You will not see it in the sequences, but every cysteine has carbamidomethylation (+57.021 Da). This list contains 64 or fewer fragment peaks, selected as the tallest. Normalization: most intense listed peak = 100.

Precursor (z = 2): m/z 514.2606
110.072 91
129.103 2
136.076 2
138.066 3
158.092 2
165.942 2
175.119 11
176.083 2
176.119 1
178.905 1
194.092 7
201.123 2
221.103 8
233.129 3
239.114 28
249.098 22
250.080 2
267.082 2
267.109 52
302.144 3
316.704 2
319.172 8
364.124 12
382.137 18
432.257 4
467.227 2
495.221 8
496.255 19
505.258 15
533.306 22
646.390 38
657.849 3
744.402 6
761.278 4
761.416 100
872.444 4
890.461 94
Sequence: HEDITLGSR (99%)
Chemical formula: C42H70N14O16; Calculated monoisotopic mass: 1026.5094 Da; Precursor mass error: -2.7 ppm; Backbone bonds with an ion: 7 of 8; Species: Homo sapiens; Precursor neutral mass: 1026.507 Da
Marked peaks:
- H immonium, 110.072
- y1-NH3, 158.092
- y1, 175.119
- a2, 239.114
- b2-H2O, 249.098
- b2, 267.109
- y3-NH3, 302.144
- y3, 319.172
- b3-H2O, 364.124
- b3, 382.137
- y4, 432.257
- a4, 467.227
- b4, 495.221
- p-H2O++, 505.258
- y5, 533.306
- y6, 646.390
- y7, 761.416
- y8-H2O, 872.444
- y8, 890.461

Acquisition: The sample material stems from Homo sapiens. Peptides were fragmented with HCD.